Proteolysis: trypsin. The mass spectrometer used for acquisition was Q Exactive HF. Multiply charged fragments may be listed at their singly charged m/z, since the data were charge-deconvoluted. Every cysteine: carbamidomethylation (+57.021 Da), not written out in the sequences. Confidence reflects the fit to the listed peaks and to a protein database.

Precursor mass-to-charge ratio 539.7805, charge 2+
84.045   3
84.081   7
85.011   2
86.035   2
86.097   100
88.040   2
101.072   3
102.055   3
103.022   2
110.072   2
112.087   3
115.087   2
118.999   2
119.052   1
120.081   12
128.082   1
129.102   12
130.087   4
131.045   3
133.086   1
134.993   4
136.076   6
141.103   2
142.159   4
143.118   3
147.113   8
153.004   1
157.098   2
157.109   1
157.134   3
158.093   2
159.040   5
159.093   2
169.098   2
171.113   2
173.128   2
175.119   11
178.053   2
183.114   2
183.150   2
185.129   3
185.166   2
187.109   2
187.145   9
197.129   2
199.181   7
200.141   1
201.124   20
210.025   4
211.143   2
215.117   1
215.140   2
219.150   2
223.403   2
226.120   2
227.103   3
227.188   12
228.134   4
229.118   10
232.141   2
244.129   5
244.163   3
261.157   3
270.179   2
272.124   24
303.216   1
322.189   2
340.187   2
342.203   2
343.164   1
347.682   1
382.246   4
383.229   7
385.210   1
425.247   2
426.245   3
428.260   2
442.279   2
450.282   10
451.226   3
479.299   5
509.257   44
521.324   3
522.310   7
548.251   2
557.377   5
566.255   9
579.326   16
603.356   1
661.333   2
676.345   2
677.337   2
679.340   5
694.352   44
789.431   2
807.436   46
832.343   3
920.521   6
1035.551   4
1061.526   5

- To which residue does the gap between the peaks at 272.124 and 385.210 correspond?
  The peaks are 113.086 apart, matching leucine or isoleucine (L/I) with residue mass 113.084.

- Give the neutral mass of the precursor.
  (m/z − 1.00728) × 2 = 1077.546 Da.

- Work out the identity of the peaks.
  175.119 -> y1, 579.326 -> y4, 694.352 -> y5, 347.682 -> y5^2+, 807.436 -> y6, 157.098 -> b2, 272.124 -> b3, 385.210 -> b4, 157.109 -> y1-H2O, 158.093 -> y1-NH3, 676.345 -> y5-H2O, 789.431 -> y6-H2O, 129.102 -> a2, 244.129 -> a3, 201.124 -> internal-DL-CO, 229.118 -> internal-DL, 84.045 -> imm. Q-NH3, 86.097 -> imm. L/I, 88.040 -> imm. D, 101.072 -> imm. Q, 112.087 -> imm. R-NH3, 136.076 -> imm. Y

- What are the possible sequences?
  GVDLDQLYR (prob. 95%)